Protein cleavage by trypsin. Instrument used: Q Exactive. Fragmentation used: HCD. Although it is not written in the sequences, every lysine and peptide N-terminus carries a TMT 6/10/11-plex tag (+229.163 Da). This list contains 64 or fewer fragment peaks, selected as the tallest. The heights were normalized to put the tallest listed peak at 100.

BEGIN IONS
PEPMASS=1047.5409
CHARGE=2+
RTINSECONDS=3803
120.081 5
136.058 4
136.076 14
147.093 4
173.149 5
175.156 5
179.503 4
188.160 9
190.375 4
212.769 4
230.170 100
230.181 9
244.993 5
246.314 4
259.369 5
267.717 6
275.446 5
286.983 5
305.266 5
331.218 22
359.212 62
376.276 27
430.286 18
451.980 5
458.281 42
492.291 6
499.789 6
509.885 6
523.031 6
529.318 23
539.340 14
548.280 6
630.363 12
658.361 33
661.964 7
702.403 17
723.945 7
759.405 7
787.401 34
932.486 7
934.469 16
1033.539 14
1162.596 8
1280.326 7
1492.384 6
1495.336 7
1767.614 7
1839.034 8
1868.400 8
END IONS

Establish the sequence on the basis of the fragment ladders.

The neutral mass of the precursor (m/z 1047.5409, 2+) is 2093.067 Da.

The y series is read from the C-terminus and starts from water plus a proton (19.018):
y1 376.276: +357.258 = K(+229.16)
y2 539.340: +163.064 = Y
y3 702.403: +163.063 = Y
y5 932.486: +230.083 = possibly E + T (order not shown)
From: last y ion; to: whole peptide (MH+); difference: 1161.59 = unidentified residues

Reading the b ions from the N-terminus, with a proton (1.007) as the start:
b1 359.212: +358.205 = E with the terminal +229.16
b2 458.281: +99.069 = V
b3 529.318: +71.037 = A
b4 658.361: +129.043 = E
b5 787.401: +129.040 = E
b6 934.469: +147.068 = F
b7 1033.539: +99.070 = V

Across the two ladders, b 1033.539 to the complement of y 932.486: 129.06 = E

Reading, N- to C-terminus: EVAEEFVE[gap 230.083]YYK (unresolved stretches are given as masses).

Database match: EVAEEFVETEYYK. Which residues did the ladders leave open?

TE weighs 230.090, for the gap of 230.083.
Whole peptide: calculated 2093.061 Da, measured 2093.067.

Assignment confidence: 0.99
Fragment matches: 120.081 immonium F | 136.076 immonium Y | 230.170 intact tag | 331.218 a1 | 359.212 b1 | 376.276 y1 | 430.286 a2 | 458.281 b2 | 529.318 b3 | 539.340 y2 | 630.363 a4 | 658.361 b4 | 702.403 y3 | 759.405 a5 | 787.401 b5 | 932.486 y5 | 934.469 b6 | 1033.539 b7